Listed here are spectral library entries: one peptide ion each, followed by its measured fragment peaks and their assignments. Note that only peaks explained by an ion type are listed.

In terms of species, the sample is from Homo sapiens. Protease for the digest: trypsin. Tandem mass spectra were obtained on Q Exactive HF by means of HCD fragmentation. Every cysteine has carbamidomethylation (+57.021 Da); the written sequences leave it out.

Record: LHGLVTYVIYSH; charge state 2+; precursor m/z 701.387
* Mz 251.153 Int 100 b2
* Mz 156.077 Int 90 y1
* Mz 110.072 Int 72 imm H
* Mz 308.176 Int 49 b3
* Mz 243.108 Int 49 y2
* Mz 406.176 Int 42 y3
* Mz 136.076 Int 38 imm Y
* Mz 618.323 Int 34 y5
* Mz 223.158 Int 31 a2
* Mz 519.261 Int 22 y4
* Mz 1151.616 Int 21 y10
* Mz 645.350 Int 21 y11^2+ 13C
* Mz 225.099 Int 19 y2-H2O
* Mz 644.851 Int 16 y11^2+
Certainty: firm, 99%